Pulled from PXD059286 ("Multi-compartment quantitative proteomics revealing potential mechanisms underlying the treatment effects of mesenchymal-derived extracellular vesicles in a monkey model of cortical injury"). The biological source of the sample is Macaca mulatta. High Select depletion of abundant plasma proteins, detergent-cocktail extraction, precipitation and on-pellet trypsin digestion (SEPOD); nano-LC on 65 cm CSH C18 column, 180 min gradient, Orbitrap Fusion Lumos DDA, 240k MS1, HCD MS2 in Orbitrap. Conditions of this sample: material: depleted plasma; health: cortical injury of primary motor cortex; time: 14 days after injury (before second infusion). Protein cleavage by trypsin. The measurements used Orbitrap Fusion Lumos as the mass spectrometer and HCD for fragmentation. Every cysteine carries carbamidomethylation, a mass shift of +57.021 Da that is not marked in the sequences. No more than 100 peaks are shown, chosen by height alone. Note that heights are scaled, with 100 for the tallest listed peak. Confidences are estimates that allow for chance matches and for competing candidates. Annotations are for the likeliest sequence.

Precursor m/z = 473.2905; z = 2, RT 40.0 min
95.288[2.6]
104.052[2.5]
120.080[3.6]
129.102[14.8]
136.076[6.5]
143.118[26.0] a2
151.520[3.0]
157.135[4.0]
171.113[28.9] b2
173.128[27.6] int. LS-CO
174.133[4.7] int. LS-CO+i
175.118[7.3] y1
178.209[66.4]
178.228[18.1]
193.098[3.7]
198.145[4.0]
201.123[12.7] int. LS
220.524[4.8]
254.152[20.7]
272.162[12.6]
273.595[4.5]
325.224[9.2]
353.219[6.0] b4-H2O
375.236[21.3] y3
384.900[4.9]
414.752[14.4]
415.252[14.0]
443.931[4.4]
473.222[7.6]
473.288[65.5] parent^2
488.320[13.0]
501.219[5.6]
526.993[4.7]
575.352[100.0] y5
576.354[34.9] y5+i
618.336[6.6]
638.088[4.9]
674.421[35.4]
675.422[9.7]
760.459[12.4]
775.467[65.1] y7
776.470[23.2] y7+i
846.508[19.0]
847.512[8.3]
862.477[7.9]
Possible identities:
1) GLLSVTVTR (fairly high, 90%)
Mods: none
Elemental formula: C41H76N12O13
Calculated monoisotopic mass: 944.5655 Da
Mass error: +1.0 ppm
Backbone bonds with an ion: 4 of 8
Precursor neutral mass: 944.566 Da
Stretches of unproven order: G1-L2, L3-S4, V5-T6, V7-T8